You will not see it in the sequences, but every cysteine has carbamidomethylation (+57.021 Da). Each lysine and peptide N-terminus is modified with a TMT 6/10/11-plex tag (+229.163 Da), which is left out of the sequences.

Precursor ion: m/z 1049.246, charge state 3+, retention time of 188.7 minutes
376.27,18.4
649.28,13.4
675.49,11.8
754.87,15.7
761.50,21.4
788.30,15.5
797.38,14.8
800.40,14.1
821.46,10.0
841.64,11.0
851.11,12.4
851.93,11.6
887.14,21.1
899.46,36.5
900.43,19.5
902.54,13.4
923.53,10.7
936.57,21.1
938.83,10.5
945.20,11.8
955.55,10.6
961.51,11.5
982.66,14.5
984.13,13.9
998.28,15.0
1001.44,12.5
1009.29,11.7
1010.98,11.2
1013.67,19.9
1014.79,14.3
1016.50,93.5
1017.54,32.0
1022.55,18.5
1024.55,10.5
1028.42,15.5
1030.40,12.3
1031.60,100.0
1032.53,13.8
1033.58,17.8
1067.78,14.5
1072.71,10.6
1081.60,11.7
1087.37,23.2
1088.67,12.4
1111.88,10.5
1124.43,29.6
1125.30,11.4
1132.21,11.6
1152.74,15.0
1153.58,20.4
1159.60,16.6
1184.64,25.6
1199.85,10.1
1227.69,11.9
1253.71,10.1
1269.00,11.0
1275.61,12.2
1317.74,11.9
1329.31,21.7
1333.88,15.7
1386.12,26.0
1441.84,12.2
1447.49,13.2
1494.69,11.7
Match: YPELQNLPQELFAVDPTTVSQGLK (prob. 0.90)
Chemical formula: C138[13C]8H231N31[15N]2O43
Monoisotopic mass: 3144.7113 Da
Bonds covered: 9 of 23
Source protein: Dual specificity protein phosphatase 12 (DUSP12, Q9UNI6)
Organism: Homo sapiens
Measured neutral mass: 3144.716 Da
Order not fixed by the main ion series: Y1-L7, Q9-E10, L11-A13, P16-T17, T18-V19, S20-L23
Assigned peaks:
y1 376.27
y5 761.50
b13^2 887.14
b14^2 936.57
y7 961.51
y17^2 1030.40
b16-H2O^2 1033.58
y9 1159.60
b8 1184.64
b20-H2O^2 1227.69
b10 1441.84

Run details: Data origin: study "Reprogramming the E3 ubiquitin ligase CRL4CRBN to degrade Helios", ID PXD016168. The sample was obtained from Homo sapiens. Sample details: run type: fraction series; strain: Jurkat; material: cells; health: T-cell acute lymphoblastic leukemia cell line; time: 4 hours; tmt channels: vehicle (DMSO) x3, ALV1 1 µM, ALV2 1 µM; fraction: 2. Proteins were proteolysed with trypsin. Instrument: Orbitrap Fusion Lumos (fragmentation by CID). The fragment scans are low resolution (about ±0.5 m/z).